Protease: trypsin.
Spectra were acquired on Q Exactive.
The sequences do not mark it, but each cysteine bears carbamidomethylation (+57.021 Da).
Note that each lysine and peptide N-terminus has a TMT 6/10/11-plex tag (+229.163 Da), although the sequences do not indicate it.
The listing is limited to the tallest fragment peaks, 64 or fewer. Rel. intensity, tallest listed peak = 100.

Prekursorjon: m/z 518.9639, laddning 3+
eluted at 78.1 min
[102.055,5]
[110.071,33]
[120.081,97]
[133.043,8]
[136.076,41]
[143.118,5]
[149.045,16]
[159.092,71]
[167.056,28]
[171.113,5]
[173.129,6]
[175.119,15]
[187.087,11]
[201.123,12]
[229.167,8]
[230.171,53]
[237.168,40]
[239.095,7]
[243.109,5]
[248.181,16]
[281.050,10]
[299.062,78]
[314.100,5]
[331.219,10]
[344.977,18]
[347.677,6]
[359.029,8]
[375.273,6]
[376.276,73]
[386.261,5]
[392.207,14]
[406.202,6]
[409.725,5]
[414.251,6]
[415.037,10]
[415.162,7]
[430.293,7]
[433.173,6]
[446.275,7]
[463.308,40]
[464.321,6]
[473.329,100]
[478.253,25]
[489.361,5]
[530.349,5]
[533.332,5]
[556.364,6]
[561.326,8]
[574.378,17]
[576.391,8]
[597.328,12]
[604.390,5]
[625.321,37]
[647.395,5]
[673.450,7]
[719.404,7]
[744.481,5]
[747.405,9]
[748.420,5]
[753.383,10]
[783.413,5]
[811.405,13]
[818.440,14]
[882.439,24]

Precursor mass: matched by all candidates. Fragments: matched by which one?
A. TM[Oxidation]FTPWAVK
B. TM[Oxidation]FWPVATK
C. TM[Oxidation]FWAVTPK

C (TM[Oxidation]FWAVTPK). b and y ions that find a matching peak: 4 for A, 6 for B and 11 for C.

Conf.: confident
Ion assignments: 120.081 is imm. F | 143.118 is int(AV-CO) | 159.092 is imm. W | 171.113 is int(AV) | 173.129 is int(VT-CO) | 201.123 is int(VT) | 230.171 is whole tag | 237.168 is y2(2+) | 331.219 is b1 | 376.276 is y1 | 473.329 is y2 | 478.253 is b2 | 556.364 is y3-H2O | 561.326 is b3-CH4SO | 574.378 is y3 | 597.328 is a3 | 625.321 is b3 | 673.450 is y4 | 744.481 is y5 | 747.405 is b4-CH4SO | 811.405 is b4 | 818.440 is b5-CH4SO | 882.439 is b5